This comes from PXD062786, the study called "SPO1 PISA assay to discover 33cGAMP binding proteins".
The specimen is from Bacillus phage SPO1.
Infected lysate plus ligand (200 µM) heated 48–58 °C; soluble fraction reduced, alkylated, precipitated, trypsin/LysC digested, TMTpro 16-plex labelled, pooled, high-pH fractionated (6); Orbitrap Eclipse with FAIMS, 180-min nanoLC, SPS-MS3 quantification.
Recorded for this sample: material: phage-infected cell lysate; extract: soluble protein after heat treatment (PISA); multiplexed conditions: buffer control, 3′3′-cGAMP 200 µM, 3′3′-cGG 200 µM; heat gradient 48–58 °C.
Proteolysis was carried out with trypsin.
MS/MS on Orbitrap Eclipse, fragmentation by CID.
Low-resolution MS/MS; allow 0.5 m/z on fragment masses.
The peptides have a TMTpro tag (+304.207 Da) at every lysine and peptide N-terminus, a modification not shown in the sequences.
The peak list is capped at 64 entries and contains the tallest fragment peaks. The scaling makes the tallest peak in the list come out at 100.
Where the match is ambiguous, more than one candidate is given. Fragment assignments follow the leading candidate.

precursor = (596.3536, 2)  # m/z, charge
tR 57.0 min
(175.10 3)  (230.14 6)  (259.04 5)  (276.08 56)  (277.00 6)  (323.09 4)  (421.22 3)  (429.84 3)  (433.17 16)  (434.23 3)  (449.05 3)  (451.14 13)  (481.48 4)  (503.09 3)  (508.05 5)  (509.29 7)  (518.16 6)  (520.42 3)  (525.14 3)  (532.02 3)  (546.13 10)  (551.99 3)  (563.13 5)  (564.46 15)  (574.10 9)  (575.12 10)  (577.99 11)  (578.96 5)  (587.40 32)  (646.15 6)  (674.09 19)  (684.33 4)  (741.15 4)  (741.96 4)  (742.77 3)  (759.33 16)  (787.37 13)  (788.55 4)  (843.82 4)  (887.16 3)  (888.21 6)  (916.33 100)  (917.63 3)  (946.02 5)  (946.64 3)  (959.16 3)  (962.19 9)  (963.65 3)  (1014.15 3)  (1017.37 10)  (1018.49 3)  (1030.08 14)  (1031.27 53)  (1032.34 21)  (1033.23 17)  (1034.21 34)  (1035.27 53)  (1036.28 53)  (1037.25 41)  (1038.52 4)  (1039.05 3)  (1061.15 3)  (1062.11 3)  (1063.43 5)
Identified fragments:
175.10	y1
276.08	y2
759.33	y6
433.17	b1
546.13	b2
674.09	b3
787.37	b4
916.33	b5
1017.37	b6
259.04	y2-NH3
741.15	y6-H2O
587.40	precursor-H2O²⁺
434.23	b1 M+1
788.55	b4 M+1
1018.49	b6 M+1
Call: QIQLETR (near certain, 99%)
Formula: C45[13C]7H91N13[15N]2O16
Calculated monoisotopic mass: 1190.6944 Da
Explained intensity: 38%
Bond coverage: 6 of 6
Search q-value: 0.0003
Stretches of unproven order: none